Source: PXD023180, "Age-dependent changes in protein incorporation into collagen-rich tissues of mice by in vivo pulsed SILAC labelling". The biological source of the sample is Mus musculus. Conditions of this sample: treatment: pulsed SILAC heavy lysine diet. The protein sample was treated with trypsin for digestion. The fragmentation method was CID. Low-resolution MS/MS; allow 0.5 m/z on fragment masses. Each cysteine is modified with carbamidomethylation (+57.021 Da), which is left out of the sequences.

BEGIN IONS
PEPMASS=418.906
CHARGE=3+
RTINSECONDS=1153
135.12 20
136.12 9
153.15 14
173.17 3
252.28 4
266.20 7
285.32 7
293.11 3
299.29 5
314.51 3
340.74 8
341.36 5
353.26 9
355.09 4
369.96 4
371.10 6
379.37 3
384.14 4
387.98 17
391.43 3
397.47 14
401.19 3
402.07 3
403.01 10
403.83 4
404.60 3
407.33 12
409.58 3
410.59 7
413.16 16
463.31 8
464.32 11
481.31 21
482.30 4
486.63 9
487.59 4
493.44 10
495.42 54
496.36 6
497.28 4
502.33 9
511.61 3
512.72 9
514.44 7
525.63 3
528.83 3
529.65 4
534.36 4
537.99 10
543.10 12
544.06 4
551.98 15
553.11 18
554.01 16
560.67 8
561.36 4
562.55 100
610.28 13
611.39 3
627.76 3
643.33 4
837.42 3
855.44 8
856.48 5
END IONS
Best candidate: MK[Label:13C(6)]K[Label:13C(6)]NMEQTVK[Label:13C(6)]
Certainty: 0.99
Formula: C33[13C]18H93N15O16S2 | Calculated monoisotopic mass: 1253.6970 Da | Cleavages seen: 9 of 9 | Order not fixed by the main ion series: none
Fragment matches: 153.15 (y1), 252.28 (y2), 353.26 (y3), 481.31 (y4), 610.28 (y5), 855.44 (y7), 495.42 (y8++), 562.55 (y9++), 266.20 (b2), 514.44 (b4), 387.98 (b6++), 502.33 (b8++), 551.98 (b9++), 135.12 (y1-H2O), 463.31 (y4-H2O), 464.32 (y4-NH3), 837.42 (y7-H2O), 493.44 (b8-H2O++), 413.16 (precursor-H2O+++), 482.30 (y4 isotope), 611.39 (y5 isotope), 856.48 (y7 isotope)